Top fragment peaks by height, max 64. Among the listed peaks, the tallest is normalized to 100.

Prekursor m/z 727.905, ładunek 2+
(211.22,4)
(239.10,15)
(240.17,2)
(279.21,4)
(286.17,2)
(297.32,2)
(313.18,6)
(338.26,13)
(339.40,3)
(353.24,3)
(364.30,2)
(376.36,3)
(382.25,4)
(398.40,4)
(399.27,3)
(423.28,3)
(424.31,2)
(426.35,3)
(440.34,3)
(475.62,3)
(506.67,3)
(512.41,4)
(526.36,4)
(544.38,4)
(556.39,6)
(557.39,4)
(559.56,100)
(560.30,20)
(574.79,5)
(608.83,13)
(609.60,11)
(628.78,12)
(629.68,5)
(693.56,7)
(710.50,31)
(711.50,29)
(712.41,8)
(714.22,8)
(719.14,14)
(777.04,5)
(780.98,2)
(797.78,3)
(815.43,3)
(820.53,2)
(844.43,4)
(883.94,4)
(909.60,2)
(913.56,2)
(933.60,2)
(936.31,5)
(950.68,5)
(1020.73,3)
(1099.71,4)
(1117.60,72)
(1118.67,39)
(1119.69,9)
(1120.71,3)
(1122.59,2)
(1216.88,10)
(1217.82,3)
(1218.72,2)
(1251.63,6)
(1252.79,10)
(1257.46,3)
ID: [+26.0157]-LVVPASQC[+57.0215]GSLIGK [uncertain]
Observed mass: 1453.795 Da
Annotated peaks:
211.22 a2
239.10 b2
338.26 b3
556.39 y6-H2O
559.56 y11++
608.83 y12++
719.14 prec-H2O++
844.43 y8-H2O
1020.73 y10
1099.71 y11-H2O
1117.60 y11
1118.67 y11 13C
1216.88 y12
1217.82 y12 13C
1251.63 b12

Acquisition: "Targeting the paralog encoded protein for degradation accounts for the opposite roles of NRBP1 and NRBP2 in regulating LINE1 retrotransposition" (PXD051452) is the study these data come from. The sample under study is from Homo sapiens. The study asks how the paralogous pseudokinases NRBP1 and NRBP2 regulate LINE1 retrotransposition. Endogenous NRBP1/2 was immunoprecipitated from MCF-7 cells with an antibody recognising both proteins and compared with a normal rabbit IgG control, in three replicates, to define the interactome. Conditions of this sample: strain: MCF-7; material: cells; extract: immunoprecipitate, in-gel trypsin digest. Digestion: trypsin. The fragment scans are low resolution (about ±0.5 m/z).